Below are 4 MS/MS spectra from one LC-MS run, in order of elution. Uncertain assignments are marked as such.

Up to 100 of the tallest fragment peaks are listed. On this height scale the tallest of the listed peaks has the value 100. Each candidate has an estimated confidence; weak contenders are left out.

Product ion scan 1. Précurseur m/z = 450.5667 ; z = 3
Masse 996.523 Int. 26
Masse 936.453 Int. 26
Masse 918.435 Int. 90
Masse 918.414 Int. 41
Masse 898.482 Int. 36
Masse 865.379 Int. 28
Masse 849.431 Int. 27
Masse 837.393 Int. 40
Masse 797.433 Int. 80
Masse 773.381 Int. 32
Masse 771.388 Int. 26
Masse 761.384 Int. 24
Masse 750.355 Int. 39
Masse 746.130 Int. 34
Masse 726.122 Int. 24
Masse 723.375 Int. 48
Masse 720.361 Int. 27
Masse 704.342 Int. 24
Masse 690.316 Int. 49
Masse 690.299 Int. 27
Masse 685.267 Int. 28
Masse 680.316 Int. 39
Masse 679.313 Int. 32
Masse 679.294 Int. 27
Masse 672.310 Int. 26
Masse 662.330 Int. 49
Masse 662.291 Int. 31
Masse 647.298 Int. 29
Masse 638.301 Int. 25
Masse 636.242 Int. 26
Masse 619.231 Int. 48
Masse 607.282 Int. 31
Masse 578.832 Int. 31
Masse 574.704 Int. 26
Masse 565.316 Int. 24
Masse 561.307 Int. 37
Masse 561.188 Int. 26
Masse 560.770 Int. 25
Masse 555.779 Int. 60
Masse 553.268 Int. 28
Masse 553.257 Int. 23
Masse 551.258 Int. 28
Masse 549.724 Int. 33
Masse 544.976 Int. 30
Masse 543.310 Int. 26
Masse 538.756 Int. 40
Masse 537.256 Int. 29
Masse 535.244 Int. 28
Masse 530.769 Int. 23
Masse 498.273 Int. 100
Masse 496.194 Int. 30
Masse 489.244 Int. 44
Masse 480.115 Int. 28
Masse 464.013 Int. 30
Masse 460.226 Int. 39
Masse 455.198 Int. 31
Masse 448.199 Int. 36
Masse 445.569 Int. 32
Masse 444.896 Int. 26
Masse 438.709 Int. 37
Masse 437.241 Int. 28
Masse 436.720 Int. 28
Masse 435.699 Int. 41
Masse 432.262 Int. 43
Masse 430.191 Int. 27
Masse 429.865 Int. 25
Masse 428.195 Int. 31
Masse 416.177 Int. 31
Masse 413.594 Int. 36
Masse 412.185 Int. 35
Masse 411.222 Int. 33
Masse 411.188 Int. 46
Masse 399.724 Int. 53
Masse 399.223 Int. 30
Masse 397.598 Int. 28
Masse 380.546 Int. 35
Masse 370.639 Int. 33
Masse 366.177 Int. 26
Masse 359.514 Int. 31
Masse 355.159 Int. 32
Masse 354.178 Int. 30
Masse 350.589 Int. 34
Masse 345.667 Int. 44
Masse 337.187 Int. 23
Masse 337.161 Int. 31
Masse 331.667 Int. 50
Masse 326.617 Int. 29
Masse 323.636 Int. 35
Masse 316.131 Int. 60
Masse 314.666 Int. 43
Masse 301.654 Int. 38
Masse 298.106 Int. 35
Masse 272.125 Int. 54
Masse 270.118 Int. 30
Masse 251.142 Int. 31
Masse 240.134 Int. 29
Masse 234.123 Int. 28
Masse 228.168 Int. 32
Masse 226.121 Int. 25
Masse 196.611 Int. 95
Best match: (pyro)-EKDPTHVEWVK [70%]
Assigned peaks: 498.273 = y8^2+ | 918.435 = b8 | 797.433 = y6 | 555.779 = y9^2+ | 662.330 = a6 | 690.316 = b6 | 345.667 = b6^2+ | 432.262 = y3 | 750.355 = internal PTHVEW | 561.307 = y4 | 898.482 = y7 | 355.159 = b3 | 399.223 = y6^2+ | 240.134 = b2 | 535.244 = b5-H2O | 672.310 = b6-H2O | 366.177 = internal HVE | 444.896 = parent-NH3^3+ | 771.388 = b7-H2O | 553.257 = b5

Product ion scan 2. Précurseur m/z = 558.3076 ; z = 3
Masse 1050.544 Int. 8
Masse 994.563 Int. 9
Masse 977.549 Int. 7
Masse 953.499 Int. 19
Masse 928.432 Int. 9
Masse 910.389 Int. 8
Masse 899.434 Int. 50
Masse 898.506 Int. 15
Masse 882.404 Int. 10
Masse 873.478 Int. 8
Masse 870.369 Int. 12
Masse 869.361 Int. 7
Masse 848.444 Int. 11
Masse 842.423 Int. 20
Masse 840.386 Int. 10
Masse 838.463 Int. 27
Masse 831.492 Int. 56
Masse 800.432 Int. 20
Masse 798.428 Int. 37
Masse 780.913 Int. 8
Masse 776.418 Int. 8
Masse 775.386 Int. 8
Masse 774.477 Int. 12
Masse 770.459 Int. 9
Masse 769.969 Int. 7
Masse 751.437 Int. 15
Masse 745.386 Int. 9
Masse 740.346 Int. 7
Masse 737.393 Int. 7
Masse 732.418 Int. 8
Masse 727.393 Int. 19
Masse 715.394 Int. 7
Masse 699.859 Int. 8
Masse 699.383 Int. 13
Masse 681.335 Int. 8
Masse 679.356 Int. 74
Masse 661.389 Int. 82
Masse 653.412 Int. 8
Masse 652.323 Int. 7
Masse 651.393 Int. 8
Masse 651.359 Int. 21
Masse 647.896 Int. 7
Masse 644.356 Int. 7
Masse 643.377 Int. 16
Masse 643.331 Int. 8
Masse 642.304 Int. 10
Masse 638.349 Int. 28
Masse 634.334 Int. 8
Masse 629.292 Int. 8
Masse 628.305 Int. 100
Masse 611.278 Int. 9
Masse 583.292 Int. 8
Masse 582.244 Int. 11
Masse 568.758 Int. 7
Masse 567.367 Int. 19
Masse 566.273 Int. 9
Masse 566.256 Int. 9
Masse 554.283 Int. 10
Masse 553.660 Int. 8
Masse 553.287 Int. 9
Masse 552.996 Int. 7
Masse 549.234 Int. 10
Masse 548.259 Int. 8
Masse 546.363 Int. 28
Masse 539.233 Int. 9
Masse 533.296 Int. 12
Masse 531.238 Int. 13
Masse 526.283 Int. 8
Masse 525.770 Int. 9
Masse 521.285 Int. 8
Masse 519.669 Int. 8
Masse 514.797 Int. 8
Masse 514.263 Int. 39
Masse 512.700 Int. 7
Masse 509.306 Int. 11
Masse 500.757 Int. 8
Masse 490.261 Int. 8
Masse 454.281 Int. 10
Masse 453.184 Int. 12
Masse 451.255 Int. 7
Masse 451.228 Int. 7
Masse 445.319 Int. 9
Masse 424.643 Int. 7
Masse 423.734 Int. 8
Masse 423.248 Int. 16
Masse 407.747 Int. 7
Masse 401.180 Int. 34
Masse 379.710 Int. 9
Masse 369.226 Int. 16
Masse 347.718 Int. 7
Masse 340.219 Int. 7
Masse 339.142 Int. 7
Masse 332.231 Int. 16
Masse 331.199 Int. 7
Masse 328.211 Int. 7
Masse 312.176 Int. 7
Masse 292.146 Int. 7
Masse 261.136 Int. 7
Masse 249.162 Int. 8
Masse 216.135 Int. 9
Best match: LGSHNGLYGLDTIK(cam)K [65%]; else LGSHNGLYGLDTIKK(cam) [5%]
Assigned peaks, assuming the first: 661.389 = y5 | 679.356 = b7 | 831.492 = y7 | 899.434 = b9 | 546.363 = y4 | 651.359 = a7 | 842.423 = b8 | 643.377 = y5-H2O | 332.231 = y2 | 699.383 = y12-H2O^2+ | 774.477 = y6 | 882.404 = b9-NH3 | 566.273 = b6 | 994.563 = y8 | 445.319 = y3 | 548.259 = b6-H2O | 331.199 = y5^2+ | 977.549 = y8-NH3 | 644.356 = y5-NH3 | 339.142 = internal SHN

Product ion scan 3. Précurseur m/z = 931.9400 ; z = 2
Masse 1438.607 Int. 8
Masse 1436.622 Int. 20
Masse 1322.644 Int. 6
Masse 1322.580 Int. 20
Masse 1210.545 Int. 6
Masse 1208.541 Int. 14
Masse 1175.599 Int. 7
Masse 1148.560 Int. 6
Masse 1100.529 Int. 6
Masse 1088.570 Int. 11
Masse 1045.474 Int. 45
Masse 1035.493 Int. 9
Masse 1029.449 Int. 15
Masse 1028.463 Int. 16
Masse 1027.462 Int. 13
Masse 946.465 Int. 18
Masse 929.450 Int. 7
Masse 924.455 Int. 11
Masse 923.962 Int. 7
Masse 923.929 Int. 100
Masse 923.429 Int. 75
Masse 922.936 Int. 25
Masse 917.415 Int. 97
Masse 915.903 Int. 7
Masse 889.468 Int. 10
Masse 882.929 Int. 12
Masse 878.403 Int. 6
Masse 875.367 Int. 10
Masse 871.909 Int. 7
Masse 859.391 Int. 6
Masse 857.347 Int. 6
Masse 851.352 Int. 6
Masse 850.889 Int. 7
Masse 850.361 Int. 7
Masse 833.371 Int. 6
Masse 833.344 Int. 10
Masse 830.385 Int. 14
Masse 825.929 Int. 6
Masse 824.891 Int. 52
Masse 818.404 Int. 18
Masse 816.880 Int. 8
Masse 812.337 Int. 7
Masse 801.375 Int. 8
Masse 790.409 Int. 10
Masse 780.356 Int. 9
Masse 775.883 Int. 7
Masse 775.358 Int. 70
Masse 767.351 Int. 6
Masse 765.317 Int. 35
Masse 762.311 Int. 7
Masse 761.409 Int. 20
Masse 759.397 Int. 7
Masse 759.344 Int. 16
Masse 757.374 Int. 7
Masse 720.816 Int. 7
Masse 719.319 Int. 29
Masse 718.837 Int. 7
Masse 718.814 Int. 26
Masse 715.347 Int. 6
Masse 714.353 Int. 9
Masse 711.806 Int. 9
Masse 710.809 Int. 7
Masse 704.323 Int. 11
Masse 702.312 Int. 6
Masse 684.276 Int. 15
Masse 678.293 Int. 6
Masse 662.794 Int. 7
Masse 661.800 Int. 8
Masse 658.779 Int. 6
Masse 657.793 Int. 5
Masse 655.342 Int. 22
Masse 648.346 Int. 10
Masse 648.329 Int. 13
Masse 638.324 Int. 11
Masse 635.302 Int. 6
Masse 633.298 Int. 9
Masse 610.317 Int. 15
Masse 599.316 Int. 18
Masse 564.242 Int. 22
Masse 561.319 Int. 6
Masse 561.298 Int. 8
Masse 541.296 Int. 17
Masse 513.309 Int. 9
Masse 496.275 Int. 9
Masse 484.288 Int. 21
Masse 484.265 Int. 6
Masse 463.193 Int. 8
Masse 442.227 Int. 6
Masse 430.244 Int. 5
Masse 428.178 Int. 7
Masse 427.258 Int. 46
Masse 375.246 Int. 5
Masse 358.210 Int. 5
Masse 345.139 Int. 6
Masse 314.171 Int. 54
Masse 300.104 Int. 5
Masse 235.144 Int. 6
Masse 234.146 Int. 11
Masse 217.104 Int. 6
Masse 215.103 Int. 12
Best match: DVVLNNYQSAC(cam)DHLSK [75%]
Assigned peaks: 923.929 = parent-NH3^2+ M+1 | 917.415 = y8 | 923.429 = parent-NH3^2+ | 775.358 = y13^2+ | 314.171 = b3 | 824.891 = y14^2+ | 427.258 = b4 | 1045.474 = y9 | 719.319 = y12^2+ M+1 | 718.814 = y12^2+ | 922.936 = parent-H2O^2+ | 655.342 = b6 | 484.288 = y4 | 1322.580 = y11 | 1436.622 = y12 | 946.465 = b8 | 818.404 = b7 | 599.316 = y5 | 541.296 = b5 | 1028.463 = y9-H2O M+1 | 759.344 = y6 | 1208.541 = y10 | 830.385 = y7 | 1027.462 = y9-H2O | 215.103 = b2 | 234.146 = y2 | 790.409 = a7 | 661.800 = y11^2+ | 801.375 = b7-NH3

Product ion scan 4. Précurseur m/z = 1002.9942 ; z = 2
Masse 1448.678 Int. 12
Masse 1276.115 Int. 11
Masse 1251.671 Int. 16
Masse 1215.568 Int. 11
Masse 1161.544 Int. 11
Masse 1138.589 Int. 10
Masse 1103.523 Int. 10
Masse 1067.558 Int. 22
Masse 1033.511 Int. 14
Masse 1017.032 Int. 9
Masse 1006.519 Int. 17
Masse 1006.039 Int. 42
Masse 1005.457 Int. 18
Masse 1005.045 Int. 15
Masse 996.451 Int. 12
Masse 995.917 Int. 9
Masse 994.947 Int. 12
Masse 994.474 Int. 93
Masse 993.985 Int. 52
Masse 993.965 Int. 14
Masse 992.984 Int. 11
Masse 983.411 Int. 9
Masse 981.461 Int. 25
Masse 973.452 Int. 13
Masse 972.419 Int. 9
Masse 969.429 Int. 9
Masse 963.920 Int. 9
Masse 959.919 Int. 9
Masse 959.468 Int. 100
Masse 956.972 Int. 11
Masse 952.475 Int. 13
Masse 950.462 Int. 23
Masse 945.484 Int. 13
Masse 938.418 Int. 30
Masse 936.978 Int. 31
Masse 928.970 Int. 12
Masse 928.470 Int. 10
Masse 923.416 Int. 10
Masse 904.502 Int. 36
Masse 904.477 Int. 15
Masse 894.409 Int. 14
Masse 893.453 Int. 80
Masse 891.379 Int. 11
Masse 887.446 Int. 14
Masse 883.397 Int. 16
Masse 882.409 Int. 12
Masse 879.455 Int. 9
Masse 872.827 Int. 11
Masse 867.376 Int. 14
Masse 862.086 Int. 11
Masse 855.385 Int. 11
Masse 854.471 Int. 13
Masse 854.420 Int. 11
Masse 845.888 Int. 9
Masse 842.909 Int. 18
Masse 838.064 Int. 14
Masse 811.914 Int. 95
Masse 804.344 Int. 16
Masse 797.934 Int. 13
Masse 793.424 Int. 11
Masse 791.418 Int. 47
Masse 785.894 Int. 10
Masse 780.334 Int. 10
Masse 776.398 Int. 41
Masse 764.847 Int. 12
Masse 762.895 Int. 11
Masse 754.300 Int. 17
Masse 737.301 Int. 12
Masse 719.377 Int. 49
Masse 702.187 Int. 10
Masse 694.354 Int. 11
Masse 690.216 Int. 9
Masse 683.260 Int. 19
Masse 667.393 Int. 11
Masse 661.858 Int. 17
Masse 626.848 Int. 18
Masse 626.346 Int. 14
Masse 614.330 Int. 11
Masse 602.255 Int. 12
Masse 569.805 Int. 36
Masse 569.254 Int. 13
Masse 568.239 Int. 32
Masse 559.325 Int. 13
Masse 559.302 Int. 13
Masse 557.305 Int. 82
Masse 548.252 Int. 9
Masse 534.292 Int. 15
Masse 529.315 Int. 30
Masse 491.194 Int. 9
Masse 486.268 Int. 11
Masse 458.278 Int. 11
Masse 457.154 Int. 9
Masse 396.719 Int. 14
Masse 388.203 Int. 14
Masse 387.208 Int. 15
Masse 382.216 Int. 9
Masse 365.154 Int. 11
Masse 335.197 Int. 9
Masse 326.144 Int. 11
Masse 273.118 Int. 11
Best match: RTEVAPHLYAIADNAYSN [99%]
Assigned peaks: 811.914 = b15^2+ | 994.474 = parent-NH3^2+ | 557.305 = b5 | 893.453 = b16^2+ | 993.985 = parent-H2O^2+ | 719.377 = b13^2+ | 791.418 = b7 | 776.398 = b14^2+ | 569.805 = b10^2+ | 904.502 = b8 | 568.239 = y5 | 936.978 = b17^2+ | 938.418 = y9 | 1067.558 = b9 | 683.260 = y6 | 626.848 = b11^2+ M+1 | 754.300 = y7 | 661.858 = b12^2+ | 1251.671 = b11 | 534.292 = b9^2+ | 626.346 = b11^2+ | 867.376 = y8 | 928.970 = b17-NH3^2+ M+1 | 1448.678 = y13 | 486.268 = b4 | 1138.589 = b10 | 928.470 = b17-NH3^2+

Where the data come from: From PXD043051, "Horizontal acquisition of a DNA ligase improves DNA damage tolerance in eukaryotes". organism=Adineta vaga. Conditions of this sample: material: whole animal soluble protein extract. Digest: trypsin. Data were collected on timsTOF Pro.